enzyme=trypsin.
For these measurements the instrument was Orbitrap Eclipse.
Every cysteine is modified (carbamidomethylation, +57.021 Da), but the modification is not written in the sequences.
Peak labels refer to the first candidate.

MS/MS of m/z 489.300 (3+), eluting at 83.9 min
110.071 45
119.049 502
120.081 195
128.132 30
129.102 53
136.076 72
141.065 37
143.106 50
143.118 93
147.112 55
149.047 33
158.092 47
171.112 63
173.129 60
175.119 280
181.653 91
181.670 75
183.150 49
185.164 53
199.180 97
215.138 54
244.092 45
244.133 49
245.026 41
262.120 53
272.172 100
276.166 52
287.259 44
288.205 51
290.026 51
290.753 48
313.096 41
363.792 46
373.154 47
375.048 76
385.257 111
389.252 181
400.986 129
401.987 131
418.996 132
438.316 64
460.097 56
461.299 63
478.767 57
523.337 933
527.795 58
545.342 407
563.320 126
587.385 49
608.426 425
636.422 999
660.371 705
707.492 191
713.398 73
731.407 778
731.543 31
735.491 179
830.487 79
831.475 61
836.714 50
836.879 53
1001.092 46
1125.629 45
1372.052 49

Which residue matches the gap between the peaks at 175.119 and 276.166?
Gap of 101.047 observed, consistent with residue mass 101.048 for threonine (T).

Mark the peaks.
| m/z | ion |
|---|---|
| 175.12 | y1 +R |
| 276.17 | y2 +T |
| 389.25 | y3 +L |
| 545.34 | y5 +GV |
| 660.37 | y6 +N[Deamidated] |
| 731.41 | y7 +A |
| 523.34 | b5 |
| 636.42 | b6 +I |
| 735.49 | b7 +V |
| 158.09 | y1-NH3 |
| 713.40 | y7-H2O |
| 608.43 | a6 |
| 707.49 | a7 |
| 143.12 | internal-GI-CO |
| 171.11 | internal-GI |
| 215.14 | internal-LT |
| 244.09 | internal-AN[Deamidated]G |

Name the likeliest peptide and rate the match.
RLPVGIVAN[Deamidated]GVLTR, probability 99%